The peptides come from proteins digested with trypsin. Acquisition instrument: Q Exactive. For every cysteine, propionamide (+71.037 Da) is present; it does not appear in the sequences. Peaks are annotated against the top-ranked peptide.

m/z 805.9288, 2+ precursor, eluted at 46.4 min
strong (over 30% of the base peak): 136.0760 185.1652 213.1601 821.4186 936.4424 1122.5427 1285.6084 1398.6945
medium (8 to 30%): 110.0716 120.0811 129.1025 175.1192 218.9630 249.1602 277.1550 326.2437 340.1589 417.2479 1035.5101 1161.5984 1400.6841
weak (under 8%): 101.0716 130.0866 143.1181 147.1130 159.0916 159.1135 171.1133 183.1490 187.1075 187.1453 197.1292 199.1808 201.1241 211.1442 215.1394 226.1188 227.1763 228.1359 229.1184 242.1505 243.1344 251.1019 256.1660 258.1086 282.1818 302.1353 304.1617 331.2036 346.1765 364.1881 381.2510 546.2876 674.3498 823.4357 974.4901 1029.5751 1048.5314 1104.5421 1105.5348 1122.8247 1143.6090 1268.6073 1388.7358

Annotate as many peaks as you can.
y1	175.12
y2	304.16
y3	417.25
y4	546.29
y5	674.35
y6	821.42
y7	936.44
y8	1035.51
y9	1122.54
y10	1285.61
y11	1398.69
b2	213.16
b3	326.24
y9-H2O	1104.54
b9-NH3	1048.53
a2	185.17
internal SV-CO	159.11
internal SV	187.11
internal EI-CO	215.14
internal EI	243.13
internal LY-CO	249.16
internal YS	251.10
internal QE	258.11
internal LY	277.16
internal SVD	302.14
internal LYS-H2O	346.18
internal LYS	364.19
imm Q	101.07
imm F	120.08
imm Y	136.08

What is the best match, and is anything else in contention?
* IVLYSVDFQEIER (0.99)